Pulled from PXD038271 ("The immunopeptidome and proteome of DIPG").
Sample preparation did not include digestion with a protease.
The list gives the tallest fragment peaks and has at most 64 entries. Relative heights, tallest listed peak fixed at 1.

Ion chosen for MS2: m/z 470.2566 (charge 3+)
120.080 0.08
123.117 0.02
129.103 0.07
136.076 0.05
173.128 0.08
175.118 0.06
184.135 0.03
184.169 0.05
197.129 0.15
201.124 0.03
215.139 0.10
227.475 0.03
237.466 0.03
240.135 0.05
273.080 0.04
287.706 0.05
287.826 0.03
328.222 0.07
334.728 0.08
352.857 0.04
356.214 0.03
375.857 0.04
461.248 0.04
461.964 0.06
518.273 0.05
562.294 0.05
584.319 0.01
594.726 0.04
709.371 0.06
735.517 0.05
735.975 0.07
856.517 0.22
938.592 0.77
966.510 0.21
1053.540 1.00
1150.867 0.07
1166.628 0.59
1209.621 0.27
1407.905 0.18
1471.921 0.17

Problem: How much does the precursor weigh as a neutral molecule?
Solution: 1407.748 Da, obtained as 3 × (m/z − 1.00728).

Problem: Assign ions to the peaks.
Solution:
y1 +R	175.118
y5	461.248
y6 +T	562.294
y7 +F	709.371
y9 +TR	966.510
y10 +S	1053.540
y11 +I	1166.628
b3 +ELI	356.214
y10-H2O^2+	518.273
a2	215.139
a3	328.222
int. IS-CO	173.128
int. IS	201.124
immonium F	120.080

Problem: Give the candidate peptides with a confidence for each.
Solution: ELISTRFTGATGR [0.99]